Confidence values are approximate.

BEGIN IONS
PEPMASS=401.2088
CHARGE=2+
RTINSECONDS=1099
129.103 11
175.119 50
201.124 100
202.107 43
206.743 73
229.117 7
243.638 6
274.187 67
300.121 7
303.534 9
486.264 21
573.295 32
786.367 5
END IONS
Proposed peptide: DISPDVR
Certainty: 0.98
Modified residues: none
Monoisotopic mass: 800.4028 Da
Intensity explained: 66%
Bonds covered: 4 of 6
Species: Pyrococcus furiosus
Precursor neutral mass: 800.403 Da
What each peak is:
mz,ion
175.119,y1 +R
274.187,y2 +V
486.264,y4 +PD
243.638,y4++
573.295,y5 +S
229.117,b2 +DI
201.124,a2

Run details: Sample from Pyrococcus furiosus. Sample conditions: material: His-tag affinity eluate from cell lysate; genotype: His-tagged rpoD (RNA polymerase subunit D); treatment: pulldown bait: His-tagged RNA polymerase; time: 12 hours growth; medium: half-strength SME with yeast extract, peptone, pyruvate; setting: 95 °C, anaerobic. Digested with trypsin. Recorded on Q Exactive HF.